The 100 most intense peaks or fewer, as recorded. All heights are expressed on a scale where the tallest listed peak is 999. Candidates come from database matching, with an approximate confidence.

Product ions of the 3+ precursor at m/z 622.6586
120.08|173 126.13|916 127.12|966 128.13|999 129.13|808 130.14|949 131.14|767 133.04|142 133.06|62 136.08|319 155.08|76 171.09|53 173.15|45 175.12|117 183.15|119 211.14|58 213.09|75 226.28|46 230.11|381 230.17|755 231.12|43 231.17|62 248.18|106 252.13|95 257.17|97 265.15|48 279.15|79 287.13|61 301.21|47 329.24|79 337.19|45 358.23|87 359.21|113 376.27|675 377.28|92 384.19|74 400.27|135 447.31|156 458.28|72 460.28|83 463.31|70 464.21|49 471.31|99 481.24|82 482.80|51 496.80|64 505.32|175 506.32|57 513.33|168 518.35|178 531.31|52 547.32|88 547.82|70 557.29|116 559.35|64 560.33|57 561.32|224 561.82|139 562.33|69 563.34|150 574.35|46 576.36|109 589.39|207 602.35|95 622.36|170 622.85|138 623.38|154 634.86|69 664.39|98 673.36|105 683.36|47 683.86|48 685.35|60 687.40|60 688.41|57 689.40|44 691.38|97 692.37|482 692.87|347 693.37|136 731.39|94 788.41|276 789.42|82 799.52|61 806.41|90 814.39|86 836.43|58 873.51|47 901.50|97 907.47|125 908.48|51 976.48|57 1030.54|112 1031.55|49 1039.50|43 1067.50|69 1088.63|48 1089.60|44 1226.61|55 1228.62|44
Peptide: (tmt)-QLMEGLEYC(cam)HK(tmt) (99%)
Modified residues: a TMT 6/10/11-plex tag on the N-terminus, carbamidomethylation on C9 and a TMT 6/10/11-plex tag on K11
Molecular formula: C76[13C]8H134N18[15N]2O23S2
Bond coverage: 10 of 10
Annotated peaks: 126.13 reporter ion, 127.12 reporter ion, 128.13 reporter ion, 129.13 reporter ion, 130.14 reporter ion, 131.14 reporter ion, 133.04 imm C(cam), 136.08 imm Y, 230.17 whole tag, 231.17 whole tag M+1, 257.17 y2++, 337.19 y3++, 358.23 b1+, 376.27 y1+, 377.28 y1+ M+1, 471.31 b2+, 513.33 y2+, 602.35 b3+, 673.36 y3+, 731.39 b4+, 788.41 b5+, 789.42 b5+ M+1, 836.43 y4+, 873.51 a6+, 901.50 b6+, 1030.54 b7+, 1031.55 b7+ M+1

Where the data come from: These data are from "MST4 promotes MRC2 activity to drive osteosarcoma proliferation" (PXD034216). Taxonomy: Homo sapiens. The sample: strain: SaOS-2; material: osteosarcoma cells; tmt mix: MST4 overexpression and empty vector control, three replicates each. Peptides were generated by digestion with trypsin. The instrument was Orbitrap Fusion, and the fragmentation method was HCD.